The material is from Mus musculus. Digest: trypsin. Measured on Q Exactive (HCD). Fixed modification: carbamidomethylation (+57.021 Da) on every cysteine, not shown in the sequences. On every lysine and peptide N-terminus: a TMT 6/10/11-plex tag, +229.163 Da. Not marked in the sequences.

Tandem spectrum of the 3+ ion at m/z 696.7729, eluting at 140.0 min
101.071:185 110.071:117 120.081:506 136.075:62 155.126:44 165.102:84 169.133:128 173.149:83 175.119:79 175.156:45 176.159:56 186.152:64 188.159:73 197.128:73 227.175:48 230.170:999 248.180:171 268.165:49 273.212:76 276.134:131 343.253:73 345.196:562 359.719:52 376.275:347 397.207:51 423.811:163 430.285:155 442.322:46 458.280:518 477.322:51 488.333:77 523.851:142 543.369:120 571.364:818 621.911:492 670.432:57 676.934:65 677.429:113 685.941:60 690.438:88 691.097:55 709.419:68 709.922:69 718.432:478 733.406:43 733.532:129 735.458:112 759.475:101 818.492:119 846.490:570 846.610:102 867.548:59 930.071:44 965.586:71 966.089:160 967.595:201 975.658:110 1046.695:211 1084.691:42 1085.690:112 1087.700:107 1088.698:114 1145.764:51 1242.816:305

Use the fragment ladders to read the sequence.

The precursor is at m/z 696.7729, its charge is 3+, and its neutral mass is 2087.297 Da.

From the C-terminus, the y series, with water plus one proton (19.018) as its origin:
y1 376.275: +357.257 = K(+229.16)
y2 733.532: +357.257 = K(+229.16)
y3 846.610: +113.078 = L/I
y4 975.658: +129.048 = E
y5 1046.695: +71.037 = A
y6 1145.764: +99.069 = V
y7 1242.816: +97.052 = P
Difference between MH+ and the last y ion: 845.49 = a gap, not read here

Take a proton (1.007) as the start and read the b series from the N-terminus:
b1 345.196: +344.189 = D with the terminal +229.16
b2 458.280: +113.084 = L/I
b3 571.364: +113.084 = L/I
b4 718.432: +147.068 = F
b5 846.490: +128.058 = Q

It matches DLLFQPVAELKK, which is 2087.296 Da by calculation. Note that the steps do not separate L from I.

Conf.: very strong, 99%
Annotated peaks: 376.28 (y1); 733.53 (y2); 846.61 (y3); 423.81 (y3(2+)); 975.66 (y4); 488.33 (y4(2+)); 1046.70 (y5); 523.85 (y5(2+)); 1145.76 (y6); 1242.82 (y7); 621.91 (y7(2+)); 685.94 (y8(2+)); 759.48 (y9(2+)); 345.20 (b1); 458.28 (b2); 571.36 (b3); 718.43 (b4); 846.49 (b5); 676.93 (y8-H2O(2+)); 677.43 (y8-NH3(2+)); 430.29 (a2); 543.37 (a3); 690.44 (a4); 818.49 (a5); 691.10 (precursor-NH3(3+)); 169.13 (internal PV-CO); 197.13 (internal PV); 227.18 (internal LL); 268.17 (internal PVA); 276.13 (internal FQ); 397.21 (internal PVAE); 867.55 (internal PVAELK); 101.07 (immonium Q); 120.08 (immonium F); 230.17 (intact tag)